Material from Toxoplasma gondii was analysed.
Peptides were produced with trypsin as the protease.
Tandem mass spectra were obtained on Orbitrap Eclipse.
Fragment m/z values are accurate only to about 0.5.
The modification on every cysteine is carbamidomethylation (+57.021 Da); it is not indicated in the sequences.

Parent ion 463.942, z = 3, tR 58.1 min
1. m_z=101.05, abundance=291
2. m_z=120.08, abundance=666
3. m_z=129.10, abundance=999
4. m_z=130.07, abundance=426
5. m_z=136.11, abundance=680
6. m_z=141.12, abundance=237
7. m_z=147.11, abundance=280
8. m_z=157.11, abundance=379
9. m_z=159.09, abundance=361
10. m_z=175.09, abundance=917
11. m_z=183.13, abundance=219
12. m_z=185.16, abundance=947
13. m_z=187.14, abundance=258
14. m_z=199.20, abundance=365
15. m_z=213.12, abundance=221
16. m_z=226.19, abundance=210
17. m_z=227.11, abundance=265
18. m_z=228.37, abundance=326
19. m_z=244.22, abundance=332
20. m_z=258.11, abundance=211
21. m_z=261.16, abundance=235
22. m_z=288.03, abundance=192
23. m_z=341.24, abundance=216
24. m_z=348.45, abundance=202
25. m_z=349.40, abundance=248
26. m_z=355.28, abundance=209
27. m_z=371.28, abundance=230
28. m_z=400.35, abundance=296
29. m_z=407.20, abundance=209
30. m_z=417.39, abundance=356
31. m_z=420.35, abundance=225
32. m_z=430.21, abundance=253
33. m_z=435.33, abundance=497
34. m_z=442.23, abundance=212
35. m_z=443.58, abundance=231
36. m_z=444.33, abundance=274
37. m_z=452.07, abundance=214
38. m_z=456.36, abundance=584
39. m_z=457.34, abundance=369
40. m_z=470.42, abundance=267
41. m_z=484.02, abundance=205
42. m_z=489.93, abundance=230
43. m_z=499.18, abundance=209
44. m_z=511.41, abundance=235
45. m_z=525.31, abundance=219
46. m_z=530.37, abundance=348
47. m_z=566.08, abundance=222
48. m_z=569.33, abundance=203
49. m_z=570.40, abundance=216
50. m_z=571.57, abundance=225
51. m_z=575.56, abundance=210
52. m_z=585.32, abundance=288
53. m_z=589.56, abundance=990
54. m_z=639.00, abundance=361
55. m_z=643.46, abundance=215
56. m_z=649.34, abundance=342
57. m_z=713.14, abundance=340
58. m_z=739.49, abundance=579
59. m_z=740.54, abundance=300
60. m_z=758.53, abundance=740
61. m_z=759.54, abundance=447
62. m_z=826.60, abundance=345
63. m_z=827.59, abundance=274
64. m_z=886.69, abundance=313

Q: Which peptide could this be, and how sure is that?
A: LVGAYKDLILER
Probability: 0.99

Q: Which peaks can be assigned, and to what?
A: 136.11 [Imm-Y]; 157.11 [y1-H2O]; 175.09 [y1]; 185.16 [a2]; 213.12 [b2]; 341.24 [b4]; 400.35 [y3-NH3]; 417.39 [y3]; 525.31 [y8²⁺]; 530.37 [y4]; 589.56 [y10²⁺]; 639.00 [y11²⁺]; 643.46 [y5]; 758.53 [y6]; 759.54 [y6 M+1]; 886.69 [y7]

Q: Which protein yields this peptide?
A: Ribosome biogenesis protein BOP1 homolog (TGME49_301390, A0A125YLE8), residues 482 to 493.

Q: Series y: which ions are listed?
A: y1, y3, y4, y5, y6, y7, y8, y10 and y11.

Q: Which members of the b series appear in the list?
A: b2 and b4.